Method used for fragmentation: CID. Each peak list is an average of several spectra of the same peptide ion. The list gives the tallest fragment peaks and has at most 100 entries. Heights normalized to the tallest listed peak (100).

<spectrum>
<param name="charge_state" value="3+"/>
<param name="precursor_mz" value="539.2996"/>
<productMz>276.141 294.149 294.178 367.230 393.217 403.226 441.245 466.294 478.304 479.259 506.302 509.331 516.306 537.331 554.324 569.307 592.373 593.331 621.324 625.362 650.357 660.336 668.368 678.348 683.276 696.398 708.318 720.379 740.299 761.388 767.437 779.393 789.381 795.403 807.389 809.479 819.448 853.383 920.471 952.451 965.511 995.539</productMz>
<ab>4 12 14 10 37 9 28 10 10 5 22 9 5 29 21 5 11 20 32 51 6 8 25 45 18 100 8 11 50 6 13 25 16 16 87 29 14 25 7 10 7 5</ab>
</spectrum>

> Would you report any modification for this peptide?
No modification to report.

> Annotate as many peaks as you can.
294.18 y2 +FK; 441.25 y3 +F; 554.32 y4 +L; 625.36 y5 +A; 696.40 y6 +A; 809.48 y7 +I; 995.54 y9 +GE; 294.15 b3 +HGV; 393.22 b4 +V; 506.30 b5 +L; 621.32 b6 +D; 678.35 b7 +G; 807.39 b8 +E; 920.47 b9 +I; 276.14 b3-H2O; 660.34 b7-H2O; 789.38 b8-H2O; 478.30 a5; 593.33 a6; 650.36 a7; 779.39 a8; 403.23 int(AALF); 479.26 int(ALFF)

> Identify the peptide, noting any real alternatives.
1. HGVVLDGEIAALFFK, probability 0.99

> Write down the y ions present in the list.
y2, y3, y4, y5, y6, y7 and y9.

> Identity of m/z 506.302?
m/z 506.302 is identified as b5, representing the first 5 residues (HGVVL), charge 1+.

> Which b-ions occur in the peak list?
b3, b4, b5, b6, b7, b8 and b9.

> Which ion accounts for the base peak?
m/z 696.398 is y6: the last 6 residues (AALFFK), charge 1+.